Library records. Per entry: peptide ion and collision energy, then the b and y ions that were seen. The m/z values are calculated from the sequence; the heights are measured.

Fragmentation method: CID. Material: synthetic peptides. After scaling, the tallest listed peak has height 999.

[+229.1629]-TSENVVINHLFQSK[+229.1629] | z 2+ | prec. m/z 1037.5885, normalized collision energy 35
331.218   80 b1
376.276   210 y1
418.250   70 b2
463.308   280 y2
547.292   210 b3
551.814   20 y7^2+
591.366   260 y3
608.356   20 y8^2+
612.333   90 b9^2+
657.890   30 y9^2+
661.335   529 b4
668.875   50 b10^2+
738.435   659 y4
742.409   90 b11^2+
760.404   899 b5
764.446   30 y11^2+
806.438   70 b12^2+
828.967   10 y12^2+
849.954   50 b13^2+
851.519   529 y5
859.472   999 b6
872.483   450 y13^2+
972.556   739 b7
988.578   609 y6
1086.599   420 b8
1102.621   939 y7
1215.705   539 y8
1223.658   300 b9
1314.773   569 y9
1336.742   270 b10
1413.842   130 y10
1483.811   180 b11
1527.885   190 y11
1611.869   100 b12
1656.927   60 y12
1698.901   40 b13
1743.959   100 y13

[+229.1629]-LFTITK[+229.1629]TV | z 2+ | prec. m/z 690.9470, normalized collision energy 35
343.254   529 b1
490.323   380 b2
576.392   200 y3
581.884   999 b6^2+
591.370   370 b3
632.407   759 b7^2+
677.440   480 y4
704.454   200 b4
790.524   290 y5
805.502   140 b5
891.571   490 y6
1038.640   749 y7

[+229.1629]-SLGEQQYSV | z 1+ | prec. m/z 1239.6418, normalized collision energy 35
430.286   90 b2
487.308   90 b3
616.350   390 b4
744.409   440 b5
872.468   999 b6
923.447   50 y8
1035.531   999 b7
1122.563   609 b8

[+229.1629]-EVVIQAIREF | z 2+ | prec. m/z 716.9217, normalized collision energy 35
359.213   599 b1
382.208   30 y6^2+
438.751   20 y7^2+
451.230   120 y3
458.281   559 b2
488.285   40 y8^2+
537.819   10 y9^2+
557.350   969 b3
564.314   120 y4
569.861   999 b8^2+
634.382   609 b9^2+
635.351   250 y5
670.434   549 b4
763.410   310 y6
798.492   579 b5
869.529   789 b6
876.494   599 y7
975.562   809 y8
982.613   330 b7
1074.631   789 y9
1138.715   10 b8

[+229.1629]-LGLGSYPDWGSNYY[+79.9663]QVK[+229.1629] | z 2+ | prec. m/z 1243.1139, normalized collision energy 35
376.276   90 y1
400.276   50 b2
475.344   50 y2
513.360   110 b3
570.381   100 b4
603.403   50 y3
657.413   170 b5
727.339   10 y9^2+
820.477   440 b6
833.379   20 y11^2+
846.432   60 y4
914.911   10 y12^2+
917.529   20 b7
986.938   10 y14^2+
1009.496   80 y5
1032.556   999 b8
1043.480   20 y15^2+
1123.539   70 y6
1210.571   160 y7
1218.636   130 b9
1267.592   150 y8
1275.657   50 b10
1362.689   30 b11
1453.672   699 y9
1476.732   50 b12
1568.698   80 y10
1639.795   30 b13
1665.751   470 y11
1828.814   40 y12
1882.825   20 b14
1915.847   20 y13
1972.868   50 y14

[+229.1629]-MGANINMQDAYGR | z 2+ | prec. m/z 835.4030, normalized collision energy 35
361.211   190 b1
395.204   30 y3
418.232   130 b2
466.241   899 y4
489.269   180 b3
581.268   90 y5
603.312   440 b4
709.326   70 y6
716.396   340 b5
840.367   10 y7
954.410   250 y8
961.480   160 b7
1067.494   100 y9
1089.538   150 b8
1181.537   160 y10
1204.565   999 b9
1252.574   100 y11
1275.602   130 b10
1309.595   340 y12
1438.666   50 b11
1495.687   90 b12